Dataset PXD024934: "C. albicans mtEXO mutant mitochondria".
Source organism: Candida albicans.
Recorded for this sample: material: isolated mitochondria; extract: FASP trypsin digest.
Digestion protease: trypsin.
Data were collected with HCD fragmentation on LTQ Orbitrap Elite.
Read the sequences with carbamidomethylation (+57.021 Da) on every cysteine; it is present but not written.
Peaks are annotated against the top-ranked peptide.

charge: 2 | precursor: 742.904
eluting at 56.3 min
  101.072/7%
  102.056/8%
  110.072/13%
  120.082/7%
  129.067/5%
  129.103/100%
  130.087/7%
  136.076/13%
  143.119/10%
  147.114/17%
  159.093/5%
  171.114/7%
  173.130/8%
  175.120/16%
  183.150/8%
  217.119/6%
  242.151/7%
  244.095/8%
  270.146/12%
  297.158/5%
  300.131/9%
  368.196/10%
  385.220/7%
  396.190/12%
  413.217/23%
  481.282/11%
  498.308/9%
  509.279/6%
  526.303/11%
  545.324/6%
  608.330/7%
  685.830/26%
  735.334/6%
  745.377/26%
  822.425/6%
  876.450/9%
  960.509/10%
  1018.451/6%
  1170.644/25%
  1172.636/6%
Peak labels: 147.114 is y1 +K; 960.509 is y10; 1170.644 is y12 +PI; 129.103 is y1-H2O; 130.087 is y1-NH3; 297.158 is b3-H2O; 822.425 is b9-NH3; 102.056 is E immonium
Peptide matches:
1. DAKPIGGVTALDAEK - 60%
Observed mass: 1483.793 Da